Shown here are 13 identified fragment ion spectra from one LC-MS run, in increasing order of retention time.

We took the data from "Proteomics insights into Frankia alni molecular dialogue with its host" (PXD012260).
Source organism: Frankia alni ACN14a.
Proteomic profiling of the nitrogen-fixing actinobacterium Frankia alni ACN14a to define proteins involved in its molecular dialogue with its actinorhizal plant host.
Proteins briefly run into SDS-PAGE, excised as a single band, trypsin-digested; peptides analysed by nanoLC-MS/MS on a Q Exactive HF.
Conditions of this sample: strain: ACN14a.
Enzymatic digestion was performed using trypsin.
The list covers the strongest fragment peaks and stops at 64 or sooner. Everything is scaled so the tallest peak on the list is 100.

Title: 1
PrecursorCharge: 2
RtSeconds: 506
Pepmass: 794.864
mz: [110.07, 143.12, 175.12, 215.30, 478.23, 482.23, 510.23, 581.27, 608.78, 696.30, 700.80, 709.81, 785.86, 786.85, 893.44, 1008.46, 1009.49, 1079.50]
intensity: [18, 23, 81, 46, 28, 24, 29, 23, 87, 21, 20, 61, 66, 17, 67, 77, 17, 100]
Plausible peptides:
1. GISDHADGTKESTDR | 99%
Formula: C62H101N21O28; Calculated monoisotopic mass: 1587.7125 Da; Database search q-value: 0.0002; Protein: Nucleoside phosphorylase domain-containing protein (FRAAL3911, Q0RIW1)
Marked peaks: immonium H = 110.07 | a2 = 143.12 | y1 = 175.12 | y4 = 478.23 | a5 = 482.23 | b5 = 510.23 | b6 = 581.27 | y11²⁺ = 608.78 | b7 = 696.30 | y13-H2O²⁺ = 700.80 | y13²⁺ = 709.81 | precursor-H2O²⁺ = 785.86 | y8 = 893.44 | y9 = 1008.46 | y10 = 1079.50

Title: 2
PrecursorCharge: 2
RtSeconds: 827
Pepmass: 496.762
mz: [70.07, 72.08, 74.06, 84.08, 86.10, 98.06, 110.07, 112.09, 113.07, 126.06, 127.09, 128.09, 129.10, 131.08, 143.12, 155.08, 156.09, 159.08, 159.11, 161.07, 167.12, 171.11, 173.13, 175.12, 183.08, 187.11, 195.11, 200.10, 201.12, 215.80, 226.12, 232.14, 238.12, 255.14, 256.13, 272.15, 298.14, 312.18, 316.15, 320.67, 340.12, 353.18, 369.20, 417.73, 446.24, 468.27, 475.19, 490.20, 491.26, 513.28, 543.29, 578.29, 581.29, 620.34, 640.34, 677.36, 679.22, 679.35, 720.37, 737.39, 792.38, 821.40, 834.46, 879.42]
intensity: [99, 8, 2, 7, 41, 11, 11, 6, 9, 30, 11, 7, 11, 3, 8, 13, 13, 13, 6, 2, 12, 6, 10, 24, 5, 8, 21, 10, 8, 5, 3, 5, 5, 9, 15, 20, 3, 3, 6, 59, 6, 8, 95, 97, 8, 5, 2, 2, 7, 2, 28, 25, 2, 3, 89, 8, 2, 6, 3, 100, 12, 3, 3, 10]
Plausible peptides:
1. TGPPPPPSSR | 99%
Formula: C43H69N13O14; Calculated monoisotopic mass: 991.5087 Da; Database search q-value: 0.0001; Protein: Uncharacterized protein (FRAAL1251, Q0RRA8)
Marked peaks: immonium P = 70.07 | a1 = 74.06 | immonium R-NH3 = 112.09 | internal GP-CO = 127.09 | a2 = 131.08 | internal GP = 155.08 | b2 = 159.08 | internal PP-CO = 167.12 | y1 = 175.12 | internal PP = 195.11 | b3-H2O = 238.12 | b3 = 256.13 | y5²⁺ = 272.15 | y6²⁺ = 320.67 | b4 = 353.18 | y7²⁺ = 369.20 | y8²⁺ = 417.73 | y4 = 446.24 | y5 = 543.29 | y6 = 640.34 | y7-NH3 = 720.37 | y7 = 737.39
Probably mixed in: ISDVSGSATR, charge 2, m/z 496.75; its peaks: b2 = 201.12 | b3 = 316.15 | y5 = 491.26 | y6 = 578.29 | y7 = 677.36 | y8 = 792.38 | y9 = 879.42

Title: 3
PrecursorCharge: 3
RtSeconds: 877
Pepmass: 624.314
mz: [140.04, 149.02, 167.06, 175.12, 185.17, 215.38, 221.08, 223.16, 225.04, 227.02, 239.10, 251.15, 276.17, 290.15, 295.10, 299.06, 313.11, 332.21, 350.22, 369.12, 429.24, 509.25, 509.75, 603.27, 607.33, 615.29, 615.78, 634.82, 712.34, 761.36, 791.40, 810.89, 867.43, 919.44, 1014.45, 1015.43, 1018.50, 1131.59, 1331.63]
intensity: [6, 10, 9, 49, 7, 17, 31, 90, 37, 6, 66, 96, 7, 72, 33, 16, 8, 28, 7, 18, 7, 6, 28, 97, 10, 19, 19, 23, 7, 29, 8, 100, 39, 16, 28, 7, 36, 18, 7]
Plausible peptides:
1. HLVVHRDPAQDPTDDR | 90%
Formula: C78H123N27O27; Calculated monoisotopic mass: 1869.9082 Da; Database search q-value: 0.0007; Protein: Cyclic dehypoxanthine futalosine synthase (mqnC, Q0RRX5)
Marked peaks: y1 = 175.12 | a2 = 223.16 | b2 = 251.15 | y2 = 290.15 | b3-H2O = 332.21 | b3 = 350.22 | b7²⁺ = 429.24 | y5 = 603.27 | b11²⁺ = 634.82 | y13²⁺ = 761.36 | b14²⁺ = 791.40 | y14²⁺ = 810.89 | y15²⁺ = 867.43 | y9 = 1014.45

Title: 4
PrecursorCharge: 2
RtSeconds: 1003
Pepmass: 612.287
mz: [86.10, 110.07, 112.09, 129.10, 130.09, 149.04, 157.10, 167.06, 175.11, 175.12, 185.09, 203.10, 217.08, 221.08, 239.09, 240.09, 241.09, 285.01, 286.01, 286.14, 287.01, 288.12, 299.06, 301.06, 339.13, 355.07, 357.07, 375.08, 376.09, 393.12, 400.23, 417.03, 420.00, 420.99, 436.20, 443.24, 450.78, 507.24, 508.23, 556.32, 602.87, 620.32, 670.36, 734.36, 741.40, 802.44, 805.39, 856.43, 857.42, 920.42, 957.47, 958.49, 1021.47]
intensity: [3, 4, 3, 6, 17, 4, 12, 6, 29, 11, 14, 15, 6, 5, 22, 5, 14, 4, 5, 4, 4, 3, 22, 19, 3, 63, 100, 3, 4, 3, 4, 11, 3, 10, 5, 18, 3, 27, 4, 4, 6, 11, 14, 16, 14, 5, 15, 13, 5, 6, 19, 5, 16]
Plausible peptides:
1. TTTDANIANM(+15.99)R | 99%
Formula: C47H82N16O20S; Calculated monoisotopic mass: 1222.5612 Da; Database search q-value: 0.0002; Protein: Leucine--tRNA ligase (leuS, Q0RCJ1)
Marked peaks: immonium L/I = 86.10 | immonium R-NH3 = 112.09 | a2 = 175.11 | y1 = 175.12 | b2-H2O = 185.09 | b2 = 203.10 | b3-H2O = 286.14 | internal TDA = 288.12 | y3 = 436.20 | y4-CH4SO = 443.24 | y4 = 507.24 | y5-CH4SO = 556.32 | y5 = 620.32 | y6-CH4SO = 670.36 | y6 = 734.36 | y7-CH4SO = 741.40 | y7 = 805.39 | y8-CH4SO = 856.43 | y8 = 920.42 | y9-CH4SO = 957.47 | y9 = 1021.47

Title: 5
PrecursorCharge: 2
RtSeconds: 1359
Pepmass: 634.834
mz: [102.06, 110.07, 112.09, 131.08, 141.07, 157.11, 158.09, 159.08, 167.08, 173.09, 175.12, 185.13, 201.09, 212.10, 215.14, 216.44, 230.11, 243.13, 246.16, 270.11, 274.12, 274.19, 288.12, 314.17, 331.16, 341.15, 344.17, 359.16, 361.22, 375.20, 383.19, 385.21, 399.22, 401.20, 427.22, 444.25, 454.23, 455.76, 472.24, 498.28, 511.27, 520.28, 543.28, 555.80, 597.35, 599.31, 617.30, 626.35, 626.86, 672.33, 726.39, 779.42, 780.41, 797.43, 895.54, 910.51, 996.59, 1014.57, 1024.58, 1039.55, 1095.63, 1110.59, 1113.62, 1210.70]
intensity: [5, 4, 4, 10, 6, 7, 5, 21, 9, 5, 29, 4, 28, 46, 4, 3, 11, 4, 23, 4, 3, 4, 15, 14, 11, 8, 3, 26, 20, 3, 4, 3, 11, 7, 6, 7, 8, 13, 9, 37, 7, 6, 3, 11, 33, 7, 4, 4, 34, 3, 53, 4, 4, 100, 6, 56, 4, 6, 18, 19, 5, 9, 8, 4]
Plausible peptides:
1. ASAELAEVHSVR | 99%
Formula: C53H89N17O19; Calculated monoisotopic mass: 1267.6521 Da; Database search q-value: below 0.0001; Protein: UTP--glucose-1-phosphate uridylyltransferase (galU, Q0RC10)
Marked peaks: immonium E = 102.06 | immonium H = 110.07 | immonium R-NH3 = 112.09 | a2 = 131.08 | b2-H2O = 141.07 | y1-H2O = 157.11 | y1-NH3 = 158.09 | b2 = 159.08 | internal AE-CO = 173.09 | y1 = 175.12 | internal LA = 185.13 | internal AE = 201.09 | b3-H2O = 212.10 | internal EL-CO = 215.14 | b3 = 230.11 | internal EL = 243.13 | internal SAE-H2O = 270.11 | y2 = 274.19 | internal SAE = 288.12 | internal AEL = 314.17 | a4 = 331.16 | b4-H2O = 341.15 | b4 = 359.16 | y3 = 361.22 | internal AELA = 385.21 | y7²⁺ = 399.22 | internal SAEL = 401.20 | a5 = 444.25 | b5-H2O = 454.23 | y8²⁺ = 455.76 | b5 = 472.24 | y4 = 498.28 | y9-H2O²⁺ = 511.27 | y9²⁺ = 520.28 | b6 = 543.28 | y10²⁺ = 555.80 | y5 = 597.35 | y11²⁺ = 599.31 | b7 = 672.33 | y6 = 726.39 | y7-H2O = 779.42 | y7 = 797.43 | y8 = 910.51 | y9 = 1039.55 | y10 = 1110.59
Probably mixed in: RVVVLAQEEAR, charge 2, m/z 635.37; its peaks: y2 = 246.16 | y3 = 375.20 | b8 = 895.54 | b9 = 1024.58 | y10 = 1113.62

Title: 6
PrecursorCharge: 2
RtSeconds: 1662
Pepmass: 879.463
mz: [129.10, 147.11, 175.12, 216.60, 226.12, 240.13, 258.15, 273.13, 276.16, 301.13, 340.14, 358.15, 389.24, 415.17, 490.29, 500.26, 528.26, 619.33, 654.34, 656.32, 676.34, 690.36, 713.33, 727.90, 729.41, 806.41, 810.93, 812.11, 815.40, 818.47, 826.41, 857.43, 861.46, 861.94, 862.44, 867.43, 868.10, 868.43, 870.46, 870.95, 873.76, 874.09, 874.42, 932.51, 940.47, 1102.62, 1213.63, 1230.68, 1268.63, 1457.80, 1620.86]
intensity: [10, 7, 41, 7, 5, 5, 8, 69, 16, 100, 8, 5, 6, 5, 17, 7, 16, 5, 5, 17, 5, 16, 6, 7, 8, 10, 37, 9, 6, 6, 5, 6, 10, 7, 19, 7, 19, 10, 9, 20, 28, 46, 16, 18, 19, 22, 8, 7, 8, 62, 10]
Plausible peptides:
1. HYGGLQGLNKAETLEK | 99%
Formula: C77H124N22O25; Calculated monoisotopic mass: 1756.9108 Da; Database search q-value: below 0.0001; Protein: 2,3-bisphosphoglycerate-dependent phosphoglycerate mutase (gpmA, Q0RS35)
Marked peaks: y1-H2O = 129.10 | y1 = 147.11 | y2-H2O = 258.15 | a2 = 273.13 | y2 = 276.16 | b2 = 301.13 | b3-H2O = 340.14 | b3 = 358.15 | y3 = 389.24 | b4 = 415.17 | y4 = 490.29 | a5 = 500.26 | b5 = 528.26 | y5 = 619.33 | b6 = 656.32 | b13-H2O²⁺ = 676.34 | y6 = 690.36 | b7 = 713.33 | y14²⁺ = 729.41 | b15²⁺ = 806.41 | y15²⁺ = 810.93 | y7 = 818.47 | b8 = 826.41 | precursor-H2O²⁺ = 870.46 | precursor-NH3²⁺ = 870.95 | y8 = 932.51 | b9 = 940.47 | y10 = 1102.62 | y11-NH3 = 1213.63 | y11 = 1230.68 | b12 = 1268.63 | y14 = 1457.80 | y15 = 1620.86

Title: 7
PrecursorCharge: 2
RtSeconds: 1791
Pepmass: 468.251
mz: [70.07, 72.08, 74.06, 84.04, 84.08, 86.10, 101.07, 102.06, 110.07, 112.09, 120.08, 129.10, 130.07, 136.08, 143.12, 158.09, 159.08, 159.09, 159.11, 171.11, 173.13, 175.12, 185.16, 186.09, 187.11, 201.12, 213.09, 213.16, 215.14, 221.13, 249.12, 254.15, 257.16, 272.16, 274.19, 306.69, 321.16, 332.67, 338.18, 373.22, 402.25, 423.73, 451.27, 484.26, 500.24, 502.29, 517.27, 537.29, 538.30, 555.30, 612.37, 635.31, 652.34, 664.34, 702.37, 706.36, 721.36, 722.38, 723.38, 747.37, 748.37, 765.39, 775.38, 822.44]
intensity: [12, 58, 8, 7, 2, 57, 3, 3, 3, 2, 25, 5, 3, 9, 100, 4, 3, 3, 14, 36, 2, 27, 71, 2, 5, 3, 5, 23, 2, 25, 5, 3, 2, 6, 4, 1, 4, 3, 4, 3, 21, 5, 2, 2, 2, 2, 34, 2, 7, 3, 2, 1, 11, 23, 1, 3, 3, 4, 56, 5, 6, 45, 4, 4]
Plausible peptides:
1. AVTFDQVR | 99%
Formula: C41H66N12O13; Calculated monoisotopic mass: 934.4872 Da; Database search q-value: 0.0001; Protein: Methionine synthase (metH, Q0RU92)
Marked peaks: immonium V = 72.08 | immonium T = 74.06 | immonium Q-NH3 = 84.04 | immonium Q = 101.07 | immonium R-NH3 = 112.09 | immonium F = 120.08 | a2 = 143.12 | y1-NH3 = 158.09 | b2 = 171.11 | internal VT-CO = 173.13 | y1 = 175.12 | internal VT = 201.12 | internal TF-CO = 221.13 | internal TF = 249.12 | b3-H2O = 254.15 | y2-NH3 = 257.16 | b3 = 272.16 | y2 = 274.19 | y5²⁺ = 332.67 | y3 = 402.25 | y7-H2O²⁺ = 423.73 | y4-NH3 = 500.24 | y4 = 517.27 | y5 = 664.34 | y6-H2O = 747.37 | y6 = 765.39

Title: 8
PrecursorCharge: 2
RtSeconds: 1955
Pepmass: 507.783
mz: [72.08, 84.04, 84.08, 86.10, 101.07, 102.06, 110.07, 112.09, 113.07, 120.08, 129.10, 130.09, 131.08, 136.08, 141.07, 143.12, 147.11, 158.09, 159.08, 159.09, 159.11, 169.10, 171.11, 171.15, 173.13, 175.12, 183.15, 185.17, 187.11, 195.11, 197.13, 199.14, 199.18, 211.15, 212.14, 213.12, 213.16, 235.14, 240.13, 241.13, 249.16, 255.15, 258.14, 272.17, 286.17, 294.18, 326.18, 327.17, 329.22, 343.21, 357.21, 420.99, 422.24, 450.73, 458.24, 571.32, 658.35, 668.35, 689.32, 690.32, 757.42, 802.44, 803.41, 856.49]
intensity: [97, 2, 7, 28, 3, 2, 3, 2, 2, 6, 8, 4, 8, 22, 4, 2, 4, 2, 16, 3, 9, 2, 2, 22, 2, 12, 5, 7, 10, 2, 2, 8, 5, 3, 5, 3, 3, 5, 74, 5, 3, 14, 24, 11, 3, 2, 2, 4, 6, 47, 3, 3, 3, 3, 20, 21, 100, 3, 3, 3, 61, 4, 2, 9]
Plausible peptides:
1. ASVVSLDAPR | 99%
Formula: C43H75N13O15; Calculated monoisotopic mass: 1013.5506 Da; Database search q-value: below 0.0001; Protein: Probable allantoicase (alc, Q0RQQ6)
Marked peaks: immonium V = 72.08 | immonium L/I = 86.10 | immonium R-NH3 = 112.09 | a2 = 131.08 | b2-H2O = 141.07 | y1-NH3 = 158.09 | b2 = 159.08 | internal SV-CO = 159.11 | internal AP = 169.10 | internal VV-CO = 171.15 | y1 = 175.12 | internal SV = 187.11 | internal VV = 199.14 | b3-H2O = 240.13 | y2-NH3 = 255.15 | b3 = 258.14 | y2 = 272.17 | internal SVV = 286.17 | y3-NH3 = 326.18 | a4 = 329.22 | y3 = 343.21 | b4 = 357.21 | y4 = 458.24 | y5 = 571.32 | y6 = 658.35 | y7 = 757.42 | y8 = 856.49

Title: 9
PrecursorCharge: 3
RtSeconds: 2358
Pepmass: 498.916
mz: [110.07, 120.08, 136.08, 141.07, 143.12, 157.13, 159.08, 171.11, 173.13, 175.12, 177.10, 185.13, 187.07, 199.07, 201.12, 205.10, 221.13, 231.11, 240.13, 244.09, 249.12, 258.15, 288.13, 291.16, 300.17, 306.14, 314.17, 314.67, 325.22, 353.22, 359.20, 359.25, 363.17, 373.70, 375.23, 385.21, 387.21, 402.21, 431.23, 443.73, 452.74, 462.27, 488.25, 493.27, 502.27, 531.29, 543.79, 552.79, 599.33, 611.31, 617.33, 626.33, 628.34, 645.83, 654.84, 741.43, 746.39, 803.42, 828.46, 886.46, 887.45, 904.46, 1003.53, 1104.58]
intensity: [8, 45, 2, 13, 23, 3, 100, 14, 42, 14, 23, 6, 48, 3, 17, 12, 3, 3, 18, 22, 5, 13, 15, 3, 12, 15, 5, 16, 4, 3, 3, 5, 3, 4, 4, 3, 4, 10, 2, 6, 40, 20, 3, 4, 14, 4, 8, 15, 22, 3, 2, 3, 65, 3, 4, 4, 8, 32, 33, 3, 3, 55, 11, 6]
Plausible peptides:
1. DAGFTVTGFHSTVR | 99%
Formula: C66H99N19O21; Calculated monoisotopic mass: 1493.7263 Da; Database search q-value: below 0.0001; Protein: S-adenosylmethionine transferase (FRAAL0300, Q0RTX0)
Marked peaks: immonium H = 110.07 | immonium F = 120.08 | a2 = 159.08 | internal TV-CO = 173.13 | y1 = 175.12 | internal GF-CO = 177.10 | b2 = 187.07 | internal TV = 201.12 | internal GF = 205.10 | internal FT-CO = 221.13 | internal FT-H2O = 231.11 | b3 = 244.09 | internal FT = 249.12 | internal GFT-H2O = 288.13 | y5-H2O²⁺ = 291.16 | y5²⁺ = 300.17 | internal GFT = 306.14 | y6²⁺ = 373.70 | y3 = 375.23 | y7²⁺ = 402.21 | y8-H2O²⁺ = 443.73 | y8²⁺ = 452.74 | y4 = 462.27 | y9-H2O²⁺ = 493.27 | y9²⁺ = 502.27 | y10-H2O²⁺ = 543.79 | y10²⁺ = 552.79 | y5 = 599.33 | y11-H2O²⁺ = 617.33 | y11²⁺ = 626.33 | y12-H2O²⁺ = 645.83 | y12²⁺ = 654.84 | y6 = 746.39 | y7 = 803.42 | y8-H2O = 886.46 | y8 = 904.46 | y9 = 1003.53 | y10 = 1104.58
Probably mixed in: AVSLPGDLAR, charge 2, m/z 499.78; its peaks: b2 = 171.11 | b3 = 258.15 | y5 = 531.29 | y6 = 628.34 | y7 = 741.43 | y8 = 828.46

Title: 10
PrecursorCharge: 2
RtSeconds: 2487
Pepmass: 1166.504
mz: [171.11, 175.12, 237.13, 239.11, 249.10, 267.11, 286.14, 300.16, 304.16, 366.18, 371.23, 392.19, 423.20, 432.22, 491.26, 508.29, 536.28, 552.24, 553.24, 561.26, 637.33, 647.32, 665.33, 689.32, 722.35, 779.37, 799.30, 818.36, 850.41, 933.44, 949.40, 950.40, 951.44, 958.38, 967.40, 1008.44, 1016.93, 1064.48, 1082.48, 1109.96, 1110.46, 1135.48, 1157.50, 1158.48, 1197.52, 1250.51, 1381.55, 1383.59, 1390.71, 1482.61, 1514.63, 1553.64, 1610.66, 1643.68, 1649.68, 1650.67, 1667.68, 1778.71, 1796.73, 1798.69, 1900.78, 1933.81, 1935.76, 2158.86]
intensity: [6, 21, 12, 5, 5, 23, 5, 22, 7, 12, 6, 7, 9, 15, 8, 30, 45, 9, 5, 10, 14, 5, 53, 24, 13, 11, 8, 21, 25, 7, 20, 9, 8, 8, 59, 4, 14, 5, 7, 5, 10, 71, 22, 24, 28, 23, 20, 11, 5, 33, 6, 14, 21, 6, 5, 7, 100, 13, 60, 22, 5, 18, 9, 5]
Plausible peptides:
1. IGEVHEGGATMDWMEQEQER | 99%
Formula: C96H146N28O36S2; Calculated monoisotopic mass: 2330.9896 Da; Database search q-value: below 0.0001; Protein: Elongation factor G (fusA, Q0RRS4)
Marked peaks: b2 = 171.11 | y1 = 175.12 | internal VH = 237.13 | internal HE-CO = 239.11 | internal HE-H2O = 249.10 | internal HE = 267.11 | internal GEV = 286.14 | b3 = 300.16 | y2 = 304.16 | internal EVH = 366.18 | internal GEVH = 423.20 | y3 = 432.22 | a5 = 508.29 | b5 = 536.28 | y4 = 561.26 | a6 = 637.33 | b6-H2O = 647.32 | b6 = 665.33 | y5 = 689.32 | b7 = 722.35 | b8 = 779.37 | y6 = 818.36 | b9 = 850.41 | b10-H2O = 933.44 | y7 = 949.40 | y16-H2O²⁺ = 958.38 | y16²⁺ = 967.40 | y17²⁺ = 1016.93 | b11-H2O = 1064.48 | b11 = 1082.48 | y19²⁺ = 1109.96 | y19²⁺ 13C = 1110.46 | y8 = 1135.48 | precursor-H2O²⁺ = 1157.50 | b12 = 1197.52 | y9 = 1250.51 | y10 = 1381.55 | y11 = 1482.61 | b14 = 1514.63 | y12 = 1553.64 | y13 = 1610.66 | b15 = 1643.68 | y14-H2O = 1649.68 | y14-H2O 13C = 1650.67 | y14 = 1667.68 | y15-H2O = 1778.71 | y15 = 1796.73 | b17 = 1900.78

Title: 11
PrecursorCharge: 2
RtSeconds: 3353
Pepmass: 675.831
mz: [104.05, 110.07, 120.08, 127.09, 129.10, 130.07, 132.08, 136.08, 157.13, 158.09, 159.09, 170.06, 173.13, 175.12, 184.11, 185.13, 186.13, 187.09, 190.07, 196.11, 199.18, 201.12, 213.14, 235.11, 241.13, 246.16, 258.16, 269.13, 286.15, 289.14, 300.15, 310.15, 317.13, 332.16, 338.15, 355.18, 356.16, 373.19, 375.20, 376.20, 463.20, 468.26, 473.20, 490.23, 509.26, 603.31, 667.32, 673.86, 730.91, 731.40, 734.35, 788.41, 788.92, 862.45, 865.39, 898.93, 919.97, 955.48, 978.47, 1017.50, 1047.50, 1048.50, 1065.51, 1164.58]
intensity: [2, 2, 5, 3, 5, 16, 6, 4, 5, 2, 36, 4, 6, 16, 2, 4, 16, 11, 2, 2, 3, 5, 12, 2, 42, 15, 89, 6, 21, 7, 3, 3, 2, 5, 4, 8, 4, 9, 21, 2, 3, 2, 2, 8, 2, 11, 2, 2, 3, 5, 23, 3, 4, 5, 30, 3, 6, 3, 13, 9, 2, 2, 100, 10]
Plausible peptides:
1. WVSLMMIDEAR | 99%
Formula: C59H95N15O17S2; Calculated monoisotopic mass: 1349.6472 Da; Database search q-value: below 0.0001; Protein: Formyl-CoA transferase (FRAAL0382, Q0RTP0)
Marked peaks: immonium M = 104.05 | y1-NH3 = 158.09 | immonium W = 159.09 | internal SL-CO = 173.13 | y1 = 175.12 | internal SL = 201.12 | y2 = 246.16 | a2 = 258.16 | b2 = 286.15 | internal SLM = 332.16 | b3-H2O = 355.18 | b3 = 373.19 | y3 = 375.20 | internal SLMM = 463.20 | b4-H2O = 468.26 | y4-NH3 = 473.20 | y4 = 490.23 | y5 = 603.31 | precursor-NH3²⁺ = 667.32 | y6 = 734.35 | y7 = 865.39 | y8 = 978.47 | y9-H2O = 1047.50 | y9-H2O 13C = 1048.50 | y9 = 1065.51 | y10 = 1164.58

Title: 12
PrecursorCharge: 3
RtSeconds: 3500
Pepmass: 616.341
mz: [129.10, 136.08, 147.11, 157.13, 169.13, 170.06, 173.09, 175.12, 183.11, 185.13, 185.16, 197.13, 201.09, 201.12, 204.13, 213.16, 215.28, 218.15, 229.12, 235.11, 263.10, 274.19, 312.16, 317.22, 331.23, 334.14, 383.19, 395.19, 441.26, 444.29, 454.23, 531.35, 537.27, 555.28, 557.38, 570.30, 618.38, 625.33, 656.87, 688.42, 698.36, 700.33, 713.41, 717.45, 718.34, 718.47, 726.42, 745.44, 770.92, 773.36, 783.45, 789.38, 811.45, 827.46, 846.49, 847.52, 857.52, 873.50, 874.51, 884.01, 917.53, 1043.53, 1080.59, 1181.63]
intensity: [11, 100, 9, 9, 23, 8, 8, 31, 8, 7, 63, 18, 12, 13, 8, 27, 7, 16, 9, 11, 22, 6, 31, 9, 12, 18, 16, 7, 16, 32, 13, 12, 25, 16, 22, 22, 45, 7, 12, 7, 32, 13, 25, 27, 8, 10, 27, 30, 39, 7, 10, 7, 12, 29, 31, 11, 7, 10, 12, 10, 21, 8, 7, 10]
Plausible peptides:
1. IVPVDAATYAEVSSLLAK | 99%
Formula: C84H139N19O27; Calculated monoisotopic mass: 1846.0088 Da; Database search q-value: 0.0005; Protein: SnoaL-like domain-containing protein (FRAAL4465, Q0RHC2)
Marked peaks: y1-H2O = 129.10 | immonium Y = 136.08 | y1 = 147.11 | a2 = 185.16 | y2-NH3 = 201.12 | b2 = 213.16 | y2 = 218.15 | internal PVD = 312.16 | y3 = 331.23 | internal PVDA = 383.19 | y5 = 531.35 | internal PVDAAT = 555.28 | y6 = 618.38 | y7 = 717.45 | y8 = 846.49 | y9 = 917.53 | y10 = 1080.59
Probably mixed in: FDAISMSGYQGMLGLVR, charge 3, m/z 615.64; its peaks: y1 = 175.12 | b2 = 263.10 | y2 = 274.19 | b3 = 334.14 | y4 = 444.29 | y5 = 557.38 | y6 = 688.42 | y7 = 745.44 | y8 = 873.50

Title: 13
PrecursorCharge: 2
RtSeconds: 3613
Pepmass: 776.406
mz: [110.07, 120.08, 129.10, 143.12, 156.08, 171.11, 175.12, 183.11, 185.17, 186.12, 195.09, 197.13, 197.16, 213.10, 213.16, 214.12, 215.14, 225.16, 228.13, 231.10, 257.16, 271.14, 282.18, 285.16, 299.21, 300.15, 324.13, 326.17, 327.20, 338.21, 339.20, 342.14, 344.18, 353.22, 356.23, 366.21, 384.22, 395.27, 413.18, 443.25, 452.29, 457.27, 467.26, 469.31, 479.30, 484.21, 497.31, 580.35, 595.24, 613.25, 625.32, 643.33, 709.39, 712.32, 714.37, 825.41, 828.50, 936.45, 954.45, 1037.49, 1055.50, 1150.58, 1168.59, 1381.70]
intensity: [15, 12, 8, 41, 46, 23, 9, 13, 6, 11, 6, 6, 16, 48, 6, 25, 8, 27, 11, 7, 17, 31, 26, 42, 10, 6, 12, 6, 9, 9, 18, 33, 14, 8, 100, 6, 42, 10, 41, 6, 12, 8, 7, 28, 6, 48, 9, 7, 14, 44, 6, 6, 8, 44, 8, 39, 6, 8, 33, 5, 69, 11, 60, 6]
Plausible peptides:
1. GLGGVLTELVEAAEGH | 99%
Formula: C67H110N18O24; Calculated monoisotopic mass: 1550.7940 Da; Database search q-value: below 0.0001; Protein: VOC domain-containing protein (FRAAL4275, Q0RHV6)
Marked peaks: immonium H = 110.07 | a2 = 143.12 | y1 = 156.08 | b2 = 171.11 | internal VL-CO = 185.17 | y2-H2O = 195.09 | internal LT-H2O = 197.13 | y2 = 213.10 | internal VL = 213.16 | internal GGV = 214.12 | internal LT = 215.14 | b3 = 228.13 | internal TE = 231.10 | a4 = 257.16 | b4 = 285.16 | internal VEA = 300.15 | y3-H2O = 324.13 | internal LTE-H2O = 326.17 | internal LGGV = 327.20 | y3 = 342.14 | internal LTE = 344.18 | a5 = 356.23 | b5-H2O = 366.21 | b5 = 384.22 | y4 = 413.18 | internal VLTE = 443.25 | internal LTEL = 457.27 | a6 = 469.31 | b6-H2O = 479.30 | y5 = 484.21 | b6 = 497.31 | b7-H2O = 580.35 | y6-H2O = 595.24 | y6 = 613.25 | y12-H2O²⁺ = 625.32 | b8-H2O = 709.39 | y7 = 712.32 | y8 = 825.41 | y9-H2O = 936.45 | y9 = 954.45 | y10-H2O = 1037.49 | y10 = 1055.50 | y11-H2O = 1150.58 | y11 = 1168.59 | y14 = 1381.70